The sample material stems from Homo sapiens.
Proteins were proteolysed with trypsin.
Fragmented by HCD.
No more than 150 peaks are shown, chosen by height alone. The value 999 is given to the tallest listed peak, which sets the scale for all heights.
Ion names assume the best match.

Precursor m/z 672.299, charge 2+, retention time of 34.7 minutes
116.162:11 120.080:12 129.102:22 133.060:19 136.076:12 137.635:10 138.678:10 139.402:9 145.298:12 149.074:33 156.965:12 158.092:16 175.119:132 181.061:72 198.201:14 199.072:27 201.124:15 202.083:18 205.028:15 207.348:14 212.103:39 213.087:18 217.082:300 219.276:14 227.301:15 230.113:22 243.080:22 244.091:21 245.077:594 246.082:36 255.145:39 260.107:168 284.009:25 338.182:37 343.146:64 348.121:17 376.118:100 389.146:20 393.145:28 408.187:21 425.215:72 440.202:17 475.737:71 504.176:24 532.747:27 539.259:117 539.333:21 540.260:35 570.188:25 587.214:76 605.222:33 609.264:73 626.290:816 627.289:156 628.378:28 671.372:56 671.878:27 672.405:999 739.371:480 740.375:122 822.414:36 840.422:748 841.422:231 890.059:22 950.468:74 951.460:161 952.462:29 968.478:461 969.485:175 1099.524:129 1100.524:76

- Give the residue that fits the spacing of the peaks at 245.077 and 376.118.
  Observed 131.041, residue mass 131.040, matched to methionine (M).

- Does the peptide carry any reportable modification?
  Yes, the peptide has deamidation on Q2.

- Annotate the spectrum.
  y_1+ +R = 175.119, y_2+ +Y = 338.182, y_3+ +S = 425.215, y_4+ +N = 539.259, y_5+ +S = 626.290, y_6+ +I = 739.371, y_7+ +T = 840.422, y_8+ +Q = 968.478, y_9+ +M = 1099.524, b_2+ +DQ(deam) = 245.077, b_3+ +M = 376.118, b_4+ +Q = 504.176, b_5+ +T = 605.222, y_1-NH3+ = 158.092, y_3-NH3+ = 408.187, y_5-NH3+ = 609.264, y_7-H2O+ = 822.414, y_8-H2O+ = 950.468, y_8-NH3+ = 951.460, y_8-H2O++ = 475.737, b_5-H2O+ = 587.214, a_2+ = 217.082, a_3+ = 348.121, int(IS) = 201.124, int(SN) = 202.083, int(QT-H2O) = 212.103, int(QT) = 230.113, int(MQ) = 260.107, Y immonium = 136.076, b_2+ isotope = 246.082, y_4+ isotope = 540.260, y_5+ isotope = 627.289, y_6+ isotope = 740.375, y_7+ isotope = 841.422, y_8-NH3+ isotope = 952.462, y_8+ isotope = 969.485, y_9+ isotope = 1100.524

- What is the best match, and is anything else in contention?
  - DQ(deam)MQTISNSYR (prob. 0.99)

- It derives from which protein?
  Cas scaffolding protein family member 4 (CASS4, Q9NQ75), residues 518 to 528.

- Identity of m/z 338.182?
  At m/z 338.182: y_2+, corresponding to the last 2 residues (YR), charge 1+.

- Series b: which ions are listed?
  b2, b3, b4 and b5.